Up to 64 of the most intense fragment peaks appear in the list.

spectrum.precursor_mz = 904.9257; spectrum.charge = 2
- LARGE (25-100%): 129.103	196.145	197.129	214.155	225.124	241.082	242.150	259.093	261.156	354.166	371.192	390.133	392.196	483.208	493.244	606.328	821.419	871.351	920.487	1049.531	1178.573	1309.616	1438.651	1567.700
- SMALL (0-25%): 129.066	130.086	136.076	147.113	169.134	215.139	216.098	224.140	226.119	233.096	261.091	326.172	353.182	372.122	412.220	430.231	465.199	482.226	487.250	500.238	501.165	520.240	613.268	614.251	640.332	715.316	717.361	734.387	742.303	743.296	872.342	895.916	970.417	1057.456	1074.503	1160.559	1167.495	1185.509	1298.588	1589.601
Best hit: QLEEMEEVSQITMNK (near certain, 99%)
Chemical formula: C74H125N19O29S2 | Precursor error: +2.0 ppm | Explained intensity: 90% | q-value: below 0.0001 | Stretches of unproven order: Q1-L2
Peak labels: y1-H2O = 129.103, y1-NH3 = 130.086, y1 = 147.113, internal IT-H2O = 197.129, a2 = 214.155, internal IT = 215.139, internal SQ = 216.098, b2-H2O = 224.140, b2-NH3 = 225.124, internal TM = 233.096, internal EE-H2O = 241.082, b2 = 242.150, internal EE = 259.093, internal EM = 261.091, y2 = 261.156, b3-H2O = 353.182, b3-NH3 = 354.166, b3 = 371.192, internal EEM-H2O = 372.122, internal EEM = 390.133, y3 = 392.196, internal SQIT = 430.231, b4-H2O = 482.226, b4-NH3 = 483.208, y4 = 493.244, b4 = 500.238, y5 = 606.328, b5-H2O = 613.268, b5-NH3 = 614.251, y6-NH3 = 717.361, y6 = 734.387, b6-H2O = 742.303, b6-NH3 = 743.296, y7 = 821.419, b7-H2O = 871.351, b7-NH3 = 872.342, prec-H2O 2+ = 895.916, y8 = 920.487, b8-H2O = 970.417, y9 = 1049.531, b9-H2O = 1057.456, y10-H2O = 1160.559, y10 = 1178.573, b10-H2O = 1185.509, b11-H2O = 1298.588, y11 = 1309.616, y12 = 1438.651, y13 = 1567.700

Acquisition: organism=Schistosoma mansoni. Sample conditions: material: esophageal fragment; time: adult, 45 days after mouse infection. Digestion enzyme: trypsin.